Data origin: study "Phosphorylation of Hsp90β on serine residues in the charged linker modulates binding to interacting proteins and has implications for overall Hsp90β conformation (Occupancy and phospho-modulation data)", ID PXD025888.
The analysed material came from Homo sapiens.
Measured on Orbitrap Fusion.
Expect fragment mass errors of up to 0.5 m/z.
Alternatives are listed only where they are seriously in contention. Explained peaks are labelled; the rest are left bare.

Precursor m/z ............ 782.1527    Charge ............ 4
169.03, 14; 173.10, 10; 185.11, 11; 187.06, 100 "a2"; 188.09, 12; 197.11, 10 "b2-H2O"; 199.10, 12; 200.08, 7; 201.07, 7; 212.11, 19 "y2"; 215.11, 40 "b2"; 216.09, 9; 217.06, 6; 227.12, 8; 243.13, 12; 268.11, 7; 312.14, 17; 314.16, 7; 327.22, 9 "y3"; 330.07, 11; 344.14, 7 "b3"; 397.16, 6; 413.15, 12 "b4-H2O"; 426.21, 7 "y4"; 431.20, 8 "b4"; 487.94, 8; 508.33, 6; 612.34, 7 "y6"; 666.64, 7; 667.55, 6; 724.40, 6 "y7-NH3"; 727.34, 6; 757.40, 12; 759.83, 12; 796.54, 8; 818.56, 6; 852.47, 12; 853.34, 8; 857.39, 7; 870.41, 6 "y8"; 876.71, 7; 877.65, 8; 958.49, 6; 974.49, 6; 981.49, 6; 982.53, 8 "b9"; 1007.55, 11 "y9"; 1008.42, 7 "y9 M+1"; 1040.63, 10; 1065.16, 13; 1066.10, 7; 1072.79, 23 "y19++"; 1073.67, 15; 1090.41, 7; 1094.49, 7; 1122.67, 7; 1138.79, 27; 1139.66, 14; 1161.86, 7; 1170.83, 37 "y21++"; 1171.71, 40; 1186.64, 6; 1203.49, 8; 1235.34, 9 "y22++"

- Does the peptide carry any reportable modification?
  Yes. Modification(s): oxidation on M19 and a heavy SILAC label on K28.

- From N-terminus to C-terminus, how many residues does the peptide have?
  28 residues in total.

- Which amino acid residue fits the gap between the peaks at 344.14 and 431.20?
  A residue mass of 87.03, that of serine (S), matches the observed gap of 87.06.

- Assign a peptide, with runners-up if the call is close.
  TIESILEPVAQQISHLVIM(ox)HEEGEVDGK(+8) (0.98)

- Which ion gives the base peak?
  The peak at m/z 187.06 is the ion a2, which here means the first 2 residues (TI), charge 1+, minus CO.